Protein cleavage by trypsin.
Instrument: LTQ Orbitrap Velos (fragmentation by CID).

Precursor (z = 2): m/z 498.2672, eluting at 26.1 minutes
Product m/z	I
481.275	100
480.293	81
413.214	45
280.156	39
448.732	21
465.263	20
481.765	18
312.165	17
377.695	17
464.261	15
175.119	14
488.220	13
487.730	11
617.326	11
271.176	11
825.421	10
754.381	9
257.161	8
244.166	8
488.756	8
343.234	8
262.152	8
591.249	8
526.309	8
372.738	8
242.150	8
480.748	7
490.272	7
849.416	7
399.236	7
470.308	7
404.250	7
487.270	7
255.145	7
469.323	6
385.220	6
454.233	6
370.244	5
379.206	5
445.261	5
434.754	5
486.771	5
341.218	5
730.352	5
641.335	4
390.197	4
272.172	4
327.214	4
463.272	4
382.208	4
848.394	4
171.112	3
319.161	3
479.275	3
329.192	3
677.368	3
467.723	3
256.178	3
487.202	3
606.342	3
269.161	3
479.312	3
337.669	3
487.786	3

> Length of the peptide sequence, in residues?
Number of residues: 10.

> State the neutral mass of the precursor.
The calculation (m/z − 1.00728) × 2 returns 994.520 Da.

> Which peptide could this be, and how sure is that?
{"VAAHNIAGDK": "99%"}

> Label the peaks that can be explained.
171.112 b2
242.150 b3
319.161 y3
377.695 y7(2+)
379.206 b4
390.197 y4
413.214 y8(2+)
448.732 y9(2+)
606.342 b6
617.326 y6
677.368 b7
754.381 y7
825.421 y8
849.416 b9

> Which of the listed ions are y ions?
y3, y4, y6, y7, y8 and y9.